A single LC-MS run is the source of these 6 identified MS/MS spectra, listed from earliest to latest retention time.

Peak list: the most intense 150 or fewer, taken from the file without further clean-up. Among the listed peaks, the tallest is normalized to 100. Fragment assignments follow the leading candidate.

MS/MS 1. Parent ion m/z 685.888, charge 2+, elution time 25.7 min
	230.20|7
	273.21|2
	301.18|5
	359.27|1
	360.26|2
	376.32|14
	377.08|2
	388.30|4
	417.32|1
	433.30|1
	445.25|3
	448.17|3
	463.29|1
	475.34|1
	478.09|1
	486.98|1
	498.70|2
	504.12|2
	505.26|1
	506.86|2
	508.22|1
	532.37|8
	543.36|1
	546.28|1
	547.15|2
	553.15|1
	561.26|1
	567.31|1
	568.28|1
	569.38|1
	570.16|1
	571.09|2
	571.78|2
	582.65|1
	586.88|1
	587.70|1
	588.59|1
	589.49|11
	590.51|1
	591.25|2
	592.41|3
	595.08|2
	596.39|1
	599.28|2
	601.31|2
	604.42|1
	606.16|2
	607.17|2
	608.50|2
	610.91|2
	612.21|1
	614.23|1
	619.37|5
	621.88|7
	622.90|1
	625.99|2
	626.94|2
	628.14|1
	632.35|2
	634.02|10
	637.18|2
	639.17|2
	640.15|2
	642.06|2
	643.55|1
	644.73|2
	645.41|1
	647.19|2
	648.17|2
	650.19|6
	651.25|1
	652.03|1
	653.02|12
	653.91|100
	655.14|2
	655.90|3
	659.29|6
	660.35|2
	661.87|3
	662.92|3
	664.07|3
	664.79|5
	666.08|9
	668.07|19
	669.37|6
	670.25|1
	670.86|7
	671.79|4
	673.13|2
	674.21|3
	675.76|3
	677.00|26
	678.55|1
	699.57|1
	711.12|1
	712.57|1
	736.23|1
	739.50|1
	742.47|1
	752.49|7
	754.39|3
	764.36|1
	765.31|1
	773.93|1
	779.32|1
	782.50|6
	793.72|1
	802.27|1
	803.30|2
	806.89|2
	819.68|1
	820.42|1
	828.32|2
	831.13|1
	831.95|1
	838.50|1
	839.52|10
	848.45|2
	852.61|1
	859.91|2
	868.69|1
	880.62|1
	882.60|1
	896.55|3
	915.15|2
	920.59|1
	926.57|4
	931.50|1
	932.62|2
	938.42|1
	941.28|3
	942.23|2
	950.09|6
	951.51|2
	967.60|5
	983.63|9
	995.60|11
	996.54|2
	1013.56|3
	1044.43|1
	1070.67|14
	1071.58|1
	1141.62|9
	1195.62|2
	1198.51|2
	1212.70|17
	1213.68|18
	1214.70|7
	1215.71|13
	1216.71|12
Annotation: y1 at 376.32; y4 at 589.49; y5 at 752.49; y7 at 926.57; y8 at 983.63; y9 at 1070.67; b1 at 301.18; b2 at 388.30; b3 at 445.25; b5 at 619.37; b6 at 782.50; b8 at 896.55; b9 at 995.60; a1 at 273.21; a9 at 967.60; y6 or b7 at 839.52; prec-H2O++ at 677.00; y4 isotope at 590.51; b9 isotope at 996.54; y9 isotope at 1071.58
Likeliest peptide: (tmt)-ASGSSYGGVK(tmt)
Estimated confidence: 0.99
Other contenders: none in contention
Species: Homo sapiens | Measured neutral mass: 1369.761 Da

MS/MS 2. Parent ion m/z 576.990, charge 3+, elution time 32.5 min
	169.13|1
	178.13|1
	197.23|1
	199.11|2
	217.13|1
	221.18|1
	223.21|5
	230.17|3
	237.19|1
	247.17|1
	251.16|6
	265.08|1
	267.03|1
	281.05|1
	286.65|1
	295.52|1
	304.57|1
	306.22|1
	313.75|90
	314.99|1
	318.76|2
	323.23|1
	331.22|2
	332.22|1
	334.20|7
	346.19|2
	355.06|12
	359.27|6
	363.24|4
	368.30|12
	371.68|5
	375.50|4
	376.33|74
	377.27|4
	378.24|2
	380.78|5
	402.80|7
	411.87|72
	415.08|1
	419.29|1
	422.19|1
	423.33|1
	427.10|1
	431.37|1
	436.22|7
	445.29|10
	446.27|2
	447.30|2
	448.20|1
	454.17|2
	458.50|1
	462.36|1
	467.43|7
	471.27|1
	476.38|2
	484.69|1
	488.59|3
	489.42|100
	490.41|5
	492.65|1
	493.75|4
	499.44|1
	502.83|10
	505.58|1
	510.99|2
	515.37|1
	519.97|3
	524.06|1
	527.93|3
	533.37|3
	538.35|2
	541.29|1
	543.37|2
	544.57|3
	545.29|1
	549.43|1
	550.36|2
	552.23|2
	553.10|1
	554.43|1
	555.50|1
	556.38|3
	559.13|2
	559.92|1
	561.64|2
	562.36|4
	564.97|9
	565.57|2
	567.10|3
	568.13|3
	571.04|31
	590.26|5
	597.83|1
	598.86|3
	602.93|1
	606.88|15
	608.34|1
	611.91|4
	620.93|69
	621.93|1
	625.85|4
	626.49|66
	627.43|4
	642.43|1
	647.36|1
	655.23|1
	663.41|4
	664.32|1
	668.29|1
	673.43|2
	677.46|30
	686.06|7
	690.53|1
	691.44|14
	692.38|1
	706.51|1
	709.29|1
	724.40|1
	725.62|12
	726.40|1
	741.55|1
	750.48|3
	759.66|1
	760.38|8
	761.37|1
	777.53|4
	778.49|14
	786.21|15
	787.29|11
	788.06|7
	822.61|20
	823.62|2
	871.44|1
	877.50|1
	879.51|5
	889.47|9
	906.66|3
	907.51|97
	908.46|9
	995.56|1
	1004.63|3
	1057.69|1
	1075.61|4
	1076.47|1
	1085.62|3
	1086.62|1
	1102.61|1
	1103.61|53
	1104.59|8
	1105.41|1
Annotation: y1 at 376.33; y2 at 489.42; y3 at 626.49; y3++ at 313.75; y4 at 725.62; y5 at 822.61; y5++ at 411.87; y6++ at 476.38; y7++ at 519.97; y11++ at 686.06; b3 at 533.37; b5 at 691.44; b6 at 778.49; b7 at 907.51; b8 at 1004.63; b8++ at 502.83; b9 at 1103.61; b10++ at 620.93; b11++ at 677.46; b5-H2O at 673.43; b6-H2O at 760.38; b7-H2O at 889.47; b7-H2O++ at 445.29; b9-H2O at 1085.62; y1 isotope at 377.27; y2 isotope at 490.41; y3 isotope at 627.43; b5 isotope at 692.38; b6-H2O isotope at 761.37; y5 isotope at 823.62; b7 isotope at 908.46; b9-H2O isotope at 1086.62; b9 isotope at 1104.59
Likeliest peptide: (tmt)-ESSGTSEPVHLK(tmt)
Estimated confidence: 0.99
Other contenders: none in contention
Species: Homo sapiens | Measured neutral mass: 1727.948 Da

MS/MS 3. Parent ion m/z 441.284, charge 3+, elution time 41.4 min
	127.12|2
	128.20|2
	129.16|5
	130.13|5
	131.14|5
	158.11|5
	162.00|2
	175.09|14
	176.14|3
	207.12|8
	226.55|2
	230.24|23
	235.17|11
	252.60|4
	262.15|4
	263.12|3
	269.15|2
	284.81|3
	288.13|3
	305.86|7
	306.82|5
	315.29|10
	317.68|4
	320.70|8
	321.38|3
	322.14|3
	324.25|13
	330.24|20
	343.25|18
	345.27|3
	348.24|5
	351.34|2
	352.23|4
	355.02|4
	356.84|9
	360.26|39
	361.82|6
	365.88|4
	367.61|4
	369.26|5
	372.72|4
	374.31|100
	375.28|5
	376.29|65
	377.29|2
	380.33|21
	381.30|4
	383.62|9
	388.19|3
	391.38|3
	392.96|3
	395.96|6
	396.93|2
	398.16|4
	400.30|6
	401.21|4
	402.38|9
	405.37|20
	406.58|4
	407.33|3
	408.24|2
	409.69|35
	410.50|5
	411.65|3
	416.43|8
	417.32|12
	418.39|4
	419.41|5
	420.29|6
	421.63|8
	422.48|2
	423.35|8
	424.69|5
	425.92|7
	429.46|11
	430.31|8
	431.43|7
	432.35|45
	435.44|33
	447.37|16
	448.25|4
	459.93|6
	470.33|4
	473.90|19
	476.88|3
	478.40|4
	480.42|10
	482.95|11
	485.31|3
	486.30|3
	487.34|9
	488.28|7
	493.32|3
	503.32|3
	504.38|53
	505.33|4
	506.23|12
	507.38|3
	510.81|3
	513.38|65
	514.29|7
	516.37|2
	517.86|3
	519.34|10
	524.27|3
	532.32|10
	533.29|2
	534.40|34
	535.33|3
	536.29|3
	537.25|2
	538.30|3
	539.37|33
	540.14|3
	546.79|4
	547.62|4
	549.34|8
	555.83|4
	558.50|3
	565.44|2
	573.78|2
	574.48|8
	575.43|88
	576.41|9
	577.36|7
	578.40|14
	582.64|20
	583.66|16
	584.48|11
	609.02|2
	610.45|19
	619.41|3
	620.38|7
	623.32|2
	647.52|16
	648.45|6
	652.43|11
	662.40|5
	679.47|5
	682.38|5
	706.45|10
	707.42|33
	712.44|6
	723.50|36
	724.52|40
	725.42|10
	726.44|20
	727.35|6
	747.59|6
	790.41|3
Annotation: y1 at 376.29; y2 at 504.38; y3 at 575.43; y4 at 712.44; y4++ at 356.84; y5++ at 405.37; b2 at 400.30; b3 at 513.38; b4 at 610.45; b5 at 747.59; b5++ at 374.31; b6++ at 409.69; b7++ at 473.90; y2-NH3 at 487.34; prec-H2O+++ at 435.44; y1 isotope at 377.29; y2 isotope at 505.33; b3 isotope at 514.29; y3 isotope at 576.41
Likeliest peptide: (tmt)-GLLPHAQK(tmt)
Estimated confidence: 0.99
Other contenders: none in contention
Species: Homo sapiens | Measured neutral mass: 1320.830 Da

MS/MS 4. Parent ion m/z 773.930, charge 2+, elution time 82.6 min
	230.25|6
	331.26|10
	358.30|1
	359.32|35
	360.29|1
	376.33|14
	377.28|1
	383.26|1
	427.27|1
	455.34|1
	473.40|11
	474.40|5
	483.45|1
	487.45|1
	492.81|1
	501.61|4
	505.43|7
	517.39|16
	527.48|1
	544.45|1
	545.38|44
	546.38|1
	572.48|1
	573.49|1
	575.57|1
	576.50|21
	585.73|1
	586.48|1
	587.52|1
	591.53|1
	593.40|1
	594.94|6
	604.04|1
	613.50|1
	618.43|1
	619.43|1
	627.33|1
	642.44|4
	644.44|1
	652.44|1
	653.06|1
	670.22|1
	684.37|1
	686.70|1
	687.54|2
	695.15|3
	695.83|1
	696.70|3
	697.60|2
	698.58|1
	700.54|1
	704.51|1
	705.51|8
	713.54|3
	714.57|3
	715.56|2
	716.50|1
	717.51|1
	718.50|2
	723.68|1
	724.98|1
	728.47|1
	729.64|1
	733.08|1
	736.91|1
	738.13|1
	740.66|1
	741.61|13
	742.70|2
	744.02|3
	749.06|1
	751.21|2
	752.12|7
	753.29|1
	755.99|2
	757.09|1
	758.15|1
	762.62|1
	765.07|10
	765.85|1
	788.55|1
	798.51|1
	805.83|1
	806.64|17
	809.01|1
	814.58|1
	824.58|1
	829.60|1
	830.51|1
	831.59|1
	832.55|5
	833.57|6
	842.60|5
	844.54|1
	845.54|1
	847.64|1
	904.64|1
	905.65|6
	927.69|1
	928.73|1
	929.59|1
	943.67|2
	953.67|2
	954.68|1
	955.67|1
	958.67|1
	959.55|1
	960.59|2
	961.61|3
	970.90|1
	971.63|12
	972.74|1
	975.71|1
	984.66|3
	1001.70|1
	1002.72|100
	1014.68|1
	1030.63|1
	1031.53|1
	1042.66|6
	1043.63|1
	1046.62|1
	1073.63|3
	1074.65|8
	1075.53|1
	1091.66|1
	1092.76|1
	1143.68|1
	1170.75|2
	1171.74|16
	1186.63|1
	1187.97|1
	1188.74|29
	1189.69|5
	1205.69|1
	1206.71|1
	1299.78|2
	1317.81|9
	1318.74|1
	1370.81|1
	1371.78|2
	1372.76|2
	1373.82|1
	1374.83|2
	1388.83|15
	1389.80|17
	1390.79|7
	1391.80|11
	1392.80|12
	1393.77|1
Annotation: y1 at 376.33; y2 at 505.43; y3 at 576.50; y4 at 705.51; y5 at 806.64; y6 at 905.65; y7 at 1002.72; y8 at 1188.74; y8++ at 594.94; b1 at 359.32; b2 at 545.38; b3 at 642.44; b4 at 741.61; b5 at 842.60; b6 at 971.63; b7 at 1042.66; b8 at 1171.74; y7-H2O at 984.66; b6-H2O at 953.67; a1 at 331.26; a2 at 517.39; a4 at 713.54; prec-H2O++ at 765.07; b1 isotope at 360.29; y1 isotope at 377.28; b2 isotope at 546.38; b4 isotope at 742.70; b6-H2O isotope at 954.68; b6 isotope at 972.74; b7 isotope at 1043.63; y8 isotope at 1189.69
Likeliest peptide: (tmt)-EWPVTEAEK(tmt)
Estimated confidence: 0.99
Other contenders: none in contention
Species: Homo sapiens | Measured neutral mass: 1545.845 Da

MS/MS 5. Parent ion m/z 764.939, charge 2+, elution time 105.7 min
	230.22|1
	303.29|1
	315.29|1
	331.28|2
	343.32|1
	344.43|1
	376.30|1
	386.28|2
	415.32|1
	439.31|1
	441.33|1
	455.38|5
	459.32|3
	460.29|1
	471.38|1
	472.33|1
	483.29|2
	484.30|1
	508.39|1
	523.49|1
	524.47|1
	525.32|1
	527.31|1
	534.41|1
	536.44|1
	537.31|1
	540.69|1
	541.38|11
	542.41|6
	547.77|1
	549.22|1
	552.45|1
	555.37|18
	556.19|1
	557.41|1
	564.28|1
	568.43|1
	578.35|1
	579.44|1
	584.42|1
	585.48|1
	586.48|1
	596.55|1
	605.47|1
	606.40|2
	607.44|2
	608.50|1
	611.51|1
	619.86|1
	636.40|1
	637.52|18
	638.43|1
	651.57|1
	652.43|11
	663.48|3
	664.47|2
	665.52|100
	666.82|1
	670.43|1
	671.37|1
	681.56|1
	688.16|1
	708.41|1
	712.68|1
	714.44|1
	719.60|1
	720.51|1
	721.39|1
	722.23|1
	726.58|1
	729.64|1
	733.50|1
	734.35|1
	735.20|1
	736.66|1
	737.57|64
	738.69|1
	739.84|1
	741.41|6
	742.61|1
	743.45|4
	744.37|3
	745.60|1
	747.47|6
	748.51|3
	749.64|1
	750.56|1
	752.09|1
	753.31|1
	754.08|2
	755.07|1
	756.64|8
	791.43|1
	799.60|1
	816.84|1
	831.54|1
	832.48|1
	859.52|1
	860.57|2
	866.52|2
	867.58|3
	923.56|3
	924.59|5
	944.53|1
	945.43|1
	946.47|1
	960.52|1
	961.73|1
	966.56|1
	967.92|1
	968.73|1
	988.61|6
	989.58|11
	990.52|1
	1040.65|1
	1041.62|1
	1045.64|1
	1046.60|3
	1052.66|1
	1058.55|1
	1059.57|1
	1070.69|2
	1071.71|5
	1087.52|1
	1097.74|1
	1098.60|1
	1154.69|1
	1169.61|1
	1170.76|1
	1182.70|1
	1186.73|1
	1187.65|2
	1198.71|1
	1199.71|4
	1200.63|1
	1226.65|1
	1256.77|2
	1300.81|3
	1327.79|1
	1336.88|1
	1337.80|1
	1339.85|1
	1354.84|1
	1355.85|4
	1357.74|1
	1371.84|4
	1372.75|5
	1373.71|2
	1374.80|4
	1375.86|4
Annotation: y5 at 541.38; y9 at 923.56; b2 at 459.32; b3 at 606.40; b4 at 663.48; b7 at 988.61; y6-H2O at 652.43; b5-NH3 at 743.45; b2 isotope at 460.29; b5-NH3 isotope at 744.37
Likeliest peptide: (tmt)-TQFGPVEGPLVR
Estimated confidence: 0.90
Other contenders: none in contention
Species: Homo sapiens | Measured neutral mass: 1527.863 Da

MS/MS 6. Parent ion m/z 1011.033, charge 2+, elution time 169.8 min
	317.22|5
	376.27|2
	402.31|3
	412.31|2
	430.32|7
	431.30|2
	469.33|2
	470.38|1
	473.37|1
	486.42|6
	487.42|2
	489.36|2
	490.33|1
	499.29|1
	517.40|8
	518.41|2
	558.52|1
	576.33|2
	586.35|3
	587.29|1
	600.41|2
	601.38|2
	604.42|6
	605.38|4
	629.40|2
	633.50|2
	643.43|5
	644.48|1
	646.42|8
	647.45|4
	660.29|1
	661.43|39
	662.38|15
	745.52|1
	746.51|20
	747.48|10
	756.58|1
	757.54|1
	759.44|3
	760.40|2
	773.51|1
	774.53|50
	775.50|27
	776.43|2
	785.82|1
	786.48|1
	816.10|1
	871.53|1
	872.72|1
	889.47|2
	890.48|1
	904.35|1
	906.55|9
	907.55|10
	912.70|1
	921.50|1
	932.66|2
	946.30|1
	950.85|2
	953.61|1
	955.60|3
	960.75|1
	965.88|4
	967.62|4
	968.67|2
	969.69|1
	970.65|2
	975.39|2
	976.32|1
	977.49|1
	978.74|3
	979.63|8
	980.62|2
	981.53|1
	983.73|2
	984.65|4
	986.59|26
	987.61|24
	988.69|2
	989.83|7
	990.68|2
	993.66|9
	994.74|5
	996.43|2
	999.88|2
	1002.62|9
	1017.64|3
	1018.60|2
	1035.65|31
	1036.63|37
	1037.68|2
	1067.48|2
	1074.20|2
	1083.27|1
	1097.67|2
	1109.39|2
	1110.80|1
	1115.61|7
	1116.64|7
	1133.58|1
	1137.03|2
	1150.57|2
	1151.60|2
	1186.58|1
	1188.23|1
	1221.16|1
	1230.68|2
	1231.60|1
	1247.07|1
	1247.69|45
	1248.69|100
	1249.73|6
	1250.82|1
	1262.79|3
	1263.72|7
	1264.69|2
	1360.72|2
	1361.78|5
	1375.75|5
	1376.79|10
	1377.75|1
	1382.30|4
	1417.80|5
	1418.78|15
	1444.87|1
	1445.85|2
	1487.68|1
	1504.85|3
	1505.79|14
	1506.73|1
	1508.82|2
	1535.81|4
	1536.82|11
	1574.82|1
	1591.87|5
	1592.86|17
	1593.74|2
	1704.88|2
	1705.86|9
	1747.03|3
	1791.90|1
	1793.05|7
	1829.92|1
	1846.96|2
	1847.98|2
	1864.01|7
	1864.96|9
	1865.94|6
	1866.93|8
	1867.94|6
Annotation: y4 at 486.42; y5 at 646.42; y6 at 759.44; y7 at 906.55; y8 at 1035.65; y10 at 1247.69; y11 at 1360.72; y12 at 1417.80; y13 at 1504.85; y14 at 1591.87; b1 at 317.22; b2 at 430.32; b3 at 517.40; b4 at 604.42; b5 at 661.43; b6 at 774.53; b8 at 986.59; b9 at 1115.61; b10 at 1262.79; b11 at 1375.75; b12 at 1535.81; y4-NH3 at 469.33; y7-NH3 at 889.47; y8-H2O at 1017.64; y10-NH3 at 1230.68; b4-H2O at 586.35; b5-H2O at 643.43; a2 at 402.31; a3 at 489.36; a5 at 633.50; a6 at 746.51; b2 isotope at 431.30; y4 isotope at 487.42; b3 isotope at 518.41; b4-H2O isotope at 587.29; b5-H2O isotope at 644.48; y5 isotope at 647.45; b5 isotope at 662.38; y6 isotope at 760.40; b6 isotope at 775.50; y7-NH3 isotope at 890.48; y10-NH3 isotope at 1231.60
Likeliest peptide: (tmt)-SLSSGIPDEFIC(cam)PITR
Estimated confidence: 0.99
Other contenders: none in contention
Species: Homo sapiens | Measured neutral mass: 2020.051 Da

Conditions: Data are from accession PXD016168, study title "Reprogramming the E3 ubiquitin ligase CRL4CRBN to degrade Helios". This one is from Homo sapiens. Sample conditions: run type: fraction series; strain: Jurkat; material: cells; health: T-cell acute lymphoblastic leukemia cell line; time: 4 hours; tmt channels: vehicle (DMSO) x3, ALV1 1 µM, ALV2 1 µM; fraction: 15. The sample was digested using trypsin. The spectra come from Orbitrap Fusion Lumos, and fragmentation was by CID. Expect fragment mass errors of up to 0.5 m/z.